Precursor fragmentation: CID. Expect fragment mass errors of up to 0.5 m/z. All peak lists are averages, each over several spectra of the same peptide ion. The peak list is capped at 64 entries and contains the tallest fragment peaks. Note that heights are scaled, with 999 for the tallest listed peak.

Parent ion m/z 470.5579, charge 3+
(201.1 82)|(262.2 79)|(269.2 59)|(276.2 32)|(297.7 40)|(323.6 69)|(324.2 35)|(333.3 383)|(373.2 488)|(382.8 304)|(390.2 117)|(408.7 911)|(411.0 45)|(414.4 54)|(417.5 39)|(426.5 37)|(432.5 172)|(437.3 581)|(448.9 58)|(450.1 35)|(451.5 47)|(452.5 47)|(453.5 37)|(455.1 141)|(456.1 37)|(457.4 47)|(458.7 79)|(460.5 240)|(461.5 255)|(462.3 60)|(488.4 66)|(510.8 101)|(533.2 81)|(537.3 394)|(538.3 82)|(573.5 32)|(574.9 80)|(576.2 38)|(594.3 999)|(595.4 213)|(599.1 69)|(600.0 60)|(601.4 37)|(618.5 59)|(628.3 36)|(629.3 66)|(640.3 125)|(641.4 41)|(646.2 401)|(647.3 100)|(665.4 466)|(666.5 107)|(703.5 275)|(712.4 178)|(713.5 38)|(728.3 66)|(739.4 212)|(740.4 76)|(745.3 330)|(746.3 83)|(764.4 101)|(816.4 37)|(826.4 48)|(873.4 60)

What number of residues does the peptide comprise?
Peptide length = 13 residues.

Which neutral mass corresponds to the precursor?
1408.652 Da, calculated as (m/z − 1.00728) × 3.

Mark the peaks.
262.2: y2
390.2: y3
537.3: y4
594.3: y5
665.4: y6
333.3: y6++
764.4: y7
382.8: y7++
533.2: b5
646.2: b6
323.6: b6++
745.3: b7
373.2: b7++
816.4: b8
408.7: b8++
873.4: b9
437.3: b9++
510.8: b10++
574.9: b11++
728.3: b7-NH3
538.3: y4 isotope
595.4: y5 isotope
647.3: b6 isotope
666.5: y6 isotope
746.3: b7 isotope

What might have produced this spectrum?
C[Carbamidomethyl]SNNGLVAGFQSR (99%)

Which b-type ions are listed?
b5, b6, b7, b8, b9, b10 and b11.

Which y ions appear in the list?
y2, y3, y4, y5, y6 and y7.

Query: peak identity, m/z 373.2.
The ion observed at m/z 373.2 is b7++. It represents the first 7 residues (CSNNGLV), charge 2+.